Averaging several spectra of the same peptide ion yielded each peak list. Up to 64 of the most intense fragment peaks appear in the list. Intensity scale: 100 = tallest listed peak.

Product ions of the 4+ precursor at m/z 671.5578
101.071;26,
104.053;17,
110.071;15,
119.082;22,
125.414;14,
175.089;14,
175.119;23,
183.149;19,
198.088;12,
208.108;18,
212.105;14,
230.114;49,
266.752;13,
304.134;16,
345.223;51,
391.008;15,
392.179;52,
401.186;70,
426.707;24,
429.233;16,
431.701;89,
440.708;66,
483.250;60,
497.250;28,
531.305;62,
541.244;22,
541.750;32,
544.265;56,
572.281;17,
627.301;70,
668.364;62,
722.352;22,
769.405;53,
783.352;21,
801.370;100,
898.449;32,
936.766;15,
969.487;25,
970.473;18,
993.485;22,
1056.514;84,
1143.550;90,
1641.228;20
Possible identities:
1) (itraq4)-FHDTSS(ph)PLMATQSSAETHWAVR, 70%
2) (itraq4)-FHDTS(ph)SPLMATQSSAETHWAVR, 20%
Too few site-determining ions to place the modification firmly.
Protein match: Epidermal growth factor receptor substrate 15-like 1 (Eps15l1, Q60902)
Protein positions: 103-124
Ion assignments (top candidate): immonium Q = 101.07 | immonium M = 104.05 | immonium H = 110.07 | y1 = 175.12 | internal TQ-H2O = 212.11 | internal TQ = 230.11 | internal MAT = 304.13 | y3 = 345.22 | b6-H3PO4++ = 401.19 | b2 = 429.23 | y4 = 531.31 | b3 = 544.27 | y10++ = 572.28 | b4-H2O = 627.30 | y5 = 668.36 | y13++ = 722.35 | y6 = 769.41 | b6-H3PO4 = 801.37 | y7 = 898.45 | y8 = 969.49 | y9 = 1056.51 | y10 = 1143.55

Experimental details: Organism(s): Mus musculus. The peptide ions were fragmented by HCD.